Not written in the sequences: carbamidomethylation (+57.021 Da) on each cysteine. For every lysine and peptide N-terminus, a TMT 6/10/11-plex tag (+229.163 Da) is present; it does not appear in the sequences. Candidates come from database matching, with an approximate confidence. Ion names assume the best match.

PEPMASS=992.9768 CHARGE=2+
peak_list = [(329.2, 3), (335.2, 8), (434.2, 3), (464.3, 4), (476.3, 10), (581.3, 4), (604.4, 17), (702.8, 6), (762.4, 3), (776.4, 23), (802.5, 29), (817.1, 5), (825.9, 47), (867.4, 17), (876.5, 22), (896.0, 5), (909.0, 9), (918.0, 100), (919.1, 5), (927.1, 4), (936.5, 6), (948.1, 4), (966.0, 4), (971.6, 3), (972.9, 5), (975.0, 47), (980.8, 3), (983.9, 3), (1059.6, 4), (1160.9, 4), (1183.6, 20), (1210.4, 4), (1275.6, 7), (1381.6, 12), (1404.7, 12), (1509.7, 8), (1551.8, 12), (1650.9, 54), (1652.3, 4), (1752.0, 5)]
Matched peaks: 335.2 (y3 +TTN); 434.2 (y4 +V); 581.3 (y5 +F); 1183.6 (y10); 1381.6 (y12 +PT); 1509.7 (y13 +Q); 329.2 (b1 +V); 476.3 (b2 +F); 604.4 (b3 +Q); 802.5 (b5 +PT); 1059.6 (b7 +PC); 1275.6 (b9 +SE); 1404.7 (b10 +E); 1551.8 (b11 +F); 1650.9 (b12 +V); 1752.0 (b13 +T); 983.9 (prec-H2O 2+)
Suggested sequence: VFQPTPCSEEFVTTN - 99%
Modified residues: only the fixed ones; Chemical formula: C85[13C]4H134N19[15N]O29S; Calculated mass: 1983.9451 Da; Share of listed intensity explained: 39%; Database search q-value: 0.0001; Source protein: Bile acid-CoA:amino acid N-acyltransferase (Baat, Q63276); Protein's organism: Rattus norvegicus; Neutral mass: 1983.939 Da; Termini: one end was not made by the enzyme; Residues the ladder does not order: P4-T5, P6-C7, S8-E9, T14-N15

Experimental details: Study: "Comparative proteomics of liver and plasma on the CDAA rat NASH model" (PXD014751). The sample was obtained from Rattus norvegicus. The sample: strain: Han Wistar (RjHan:WI); time: 12 weeks on diet; diet: CDAA and CSAA animals mixed in one TMT plex. Digestion was done with trypsin. Note that the data were acquired on Orbitrap Fusion Lumos with CID fragmentation. MS2 resolution: low (0.5 m/z tolerance).